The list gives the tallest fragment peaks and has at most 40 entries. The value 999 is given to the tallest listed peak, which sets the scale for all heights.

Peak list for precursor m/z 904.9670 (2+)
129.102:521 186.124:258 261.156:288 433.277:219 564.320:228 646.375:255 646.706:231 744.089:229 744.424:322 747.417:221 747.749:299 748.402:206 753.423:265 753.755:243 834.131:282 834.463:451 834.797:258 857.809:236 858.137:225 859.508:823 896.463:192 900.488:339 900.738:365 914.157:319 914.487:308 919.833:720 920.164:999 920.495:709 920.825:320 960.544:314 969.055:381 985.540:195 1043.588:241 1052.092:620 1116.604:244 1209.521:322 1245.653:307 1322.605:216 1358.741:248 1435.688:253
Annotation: y2 = 261.156 | b10 = 1209.521 | b11 = 1322.605 | b12 = 1435.688 | y1-H2O = 129.102 | precursor-NH3²⁺ = 896.463
First choice: YVQMREEASDLLLNK (confidence 90%)
Formula: C78H129N21O26S | Bonds covered: 4 of 14 | Measured neutral mass: 1807.919 Da | Order taken from the database: Y1-D10, N14-K15

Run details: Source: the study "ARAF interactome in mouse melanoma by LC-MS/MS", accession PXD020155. The sample under study is from Mus musculus. Conditions of this sample: strain: NRAS-mutated mouse melanoma cells; material: cultured melanoma cells; medium: HAM F-12 with 10% fetal bovine serum; extract: anti-ARAF immunoprecipitation, on-bead tryptic digest. Digestion was done with trypsin. How were the spectra acquired? On Q Exactive HF-X, using HCD.